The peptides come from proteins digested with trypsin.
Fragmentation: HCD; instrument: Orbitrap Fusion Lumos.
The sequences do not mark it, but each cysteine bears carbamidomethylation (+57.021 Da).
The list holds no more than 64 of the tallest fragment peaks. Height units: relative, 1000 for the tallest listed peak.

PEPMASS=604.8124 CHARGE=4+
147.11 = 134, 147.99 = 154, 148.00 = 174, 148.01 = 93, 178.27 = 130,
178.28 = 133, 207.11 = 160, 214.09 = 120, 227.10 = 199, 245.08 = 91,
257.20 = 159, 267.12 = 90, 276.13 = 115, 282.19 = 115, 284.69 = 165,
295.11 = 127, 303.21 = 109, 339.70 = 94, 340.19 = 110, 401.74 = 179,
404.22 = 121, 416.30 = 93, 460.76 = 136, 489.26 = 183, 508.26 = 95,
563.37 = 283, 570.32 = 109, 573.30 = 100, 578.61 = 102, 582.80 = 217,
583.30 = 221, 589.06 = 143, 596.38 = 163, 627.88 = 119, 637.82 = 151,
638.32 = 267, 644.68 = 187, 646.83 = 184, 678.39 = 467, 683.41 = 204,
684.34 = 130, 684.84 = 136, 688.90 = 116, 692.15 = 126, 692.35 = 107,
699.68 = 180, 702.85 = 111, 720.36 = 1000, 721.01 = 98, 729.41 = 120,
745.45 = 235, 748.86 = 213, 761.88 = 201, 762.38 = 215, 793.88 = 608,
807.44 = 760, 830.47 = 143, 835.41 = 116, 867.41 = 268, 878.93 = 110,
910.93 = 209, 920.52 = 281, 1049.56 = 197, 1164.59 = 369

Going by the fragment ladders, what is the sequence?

The precursor appears at m/z 604.8124 with charge 4+; its neutral mass is 2415.220 Da.

y series read C-terminus first; origin at water plus a proton (19.018):
y1 147.11: +128.09 = K
y2 303.21: +156.10 = R
y3 416.30: +113.09 = L/I
y4 563.37: +147.07 = F
y5 678.39: +115.02 = D
y6 807.44: +129.05 = E
y7 920.52: +113.08 = L/I
y8 1049.56: +129.04 = E
y9 1164.59: +115.03 = D
From the last y ion up to MH+: 1251.64 = residues left unassigned

The b-ion series, read from the N-terminus, with a start of 1.007 (one proton):
b2 257.20: +256.19 = possibly K + K
b? 596.38: +339.18 = residues left unassigned
b? 683.41: +87.03 = S
b? 830.47: +147.06 = F

Between the cleavages of b 830.47 and y 1164.59, by the precursor mass: 422.18 = residues left unassigned

That gives [256.19][339.18]SF[422.18]DELEDFLRK; these steps do not settle the rest. Each L may be isoleucine.

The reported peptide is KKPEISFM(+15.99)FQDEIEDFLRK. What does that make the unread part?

256.19 Da is KK, whose residues add up to 256.190.
339.18 Da is PEI, whose residues add up to 339.179.
422.18 Da is M(+15.99)FQ, whose residues add up to 422.162.
Whole peptide: calculated 2415.214 Da, measured 2415.220.

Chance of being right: 99%
Annotated peaks:
147.11 → y1
303.21 → y2
416.30 → y3
563.37 → y4
282.19 → y4++
678.39 → y5
339.70 → y5++
807.44 → y6
404.22 → y6++
920.52 → y7
460.76 → y7++
1049.56 → y8
1164.59 → y9
582.80 → y9++
646.83 → y10++
720.36 → y11++
793.88 → y12++
867.41 → y13++
578.61 → y13+++
910.93 → y14++
257.20 → b2
596.38 → b5
683.41 → b6
830.47 → b7
489.26 → b8++
684.34 → b11++
748.86 → b12++
637.82 → y10-H2O++
638.32 → y10-NH3++
761.88 → y12-CH4SO++
835.41 → y13-CH4SO++
878.93 → y14-CH4SO++
227.10 → internal PE
245.08 → internal DE
267.12 → internal FM(+15.99)-CO
276.13 → internal FQ
295.11 → internal FM(+15.99)
340.19 → internal PEI
583.30 → y9++ isotope
684.84 → b11++ isotope
762.38 → y12-CH4SO++ isotope